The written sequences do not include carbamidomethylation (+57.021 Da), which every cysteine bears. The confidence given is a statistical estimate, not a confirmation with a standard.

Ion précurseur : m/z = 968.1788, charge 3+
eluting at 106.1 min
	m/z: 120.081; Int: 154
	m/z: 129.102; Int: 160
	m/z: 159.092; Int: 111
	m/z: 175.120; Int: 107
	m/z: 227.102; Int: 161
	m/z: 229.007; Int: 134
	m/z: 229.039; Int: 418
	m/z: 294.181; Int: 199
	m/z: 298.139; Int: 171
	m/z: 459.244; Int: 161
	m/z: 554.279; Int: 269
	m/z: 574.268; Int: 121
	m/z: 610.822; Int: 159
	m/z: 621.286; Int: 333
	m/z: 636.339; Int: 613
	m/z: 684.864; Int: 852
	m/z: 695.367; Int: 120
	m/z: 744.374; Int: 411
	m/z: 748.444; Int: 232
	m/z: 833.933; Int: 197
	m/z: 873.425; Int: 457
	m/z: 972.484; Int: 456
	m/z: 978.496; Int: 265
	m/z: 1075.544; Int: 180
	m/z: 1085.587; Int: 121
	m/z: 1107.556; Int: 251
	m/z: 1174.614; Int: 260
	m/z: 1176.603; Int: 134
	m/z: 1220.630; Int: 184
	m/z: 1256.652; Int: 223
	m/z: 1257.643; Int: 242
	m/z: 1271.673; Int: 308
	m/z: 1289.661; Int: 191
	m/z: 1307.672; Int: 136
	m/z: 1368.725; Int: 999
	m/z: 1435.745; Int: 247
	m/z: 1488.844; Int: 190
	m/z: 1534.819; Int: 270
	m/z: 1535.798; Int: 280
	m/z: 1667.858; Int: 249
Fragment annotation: immonium F at 120.081 | y1-H2O at 129.102 | immonium W at 159.092 | y2 at 294.181 | b10++ at 554.279 | b11++ at 610.822 | y5 at 621.286 | y11++ at 636.339 | y12++ at 684.864 | y8 at 978.496 | b10 at 1107.556 | y10 at 1174.614 | b11 at 1220.630 | y11 at 1271.673 | b12-H2O at 1289.661 | b12 at 1307.672 | y12 at 1368.725 | b13 at 1435.745 | b14 at 1534.819
Peptide call: LWGVAHSINELSQVPPPVMLLPDDFK (probable)
Mass error: +1.6 ppm
Intensity explained: 56%
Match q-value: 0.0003
Precursor neutral mass: 2901.515 Da

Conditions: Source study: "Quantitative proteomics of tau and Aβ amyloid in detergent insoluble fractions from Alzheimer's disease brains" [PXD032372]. The sample is from Homo sapiens. Recorded for this sample: material: frontal cortex; clinical group: Alzheimer's disease. Protein cleavage by trypsin. Mass spectrometer: Orbitrap Eclipse. Fragmentation method: HCD.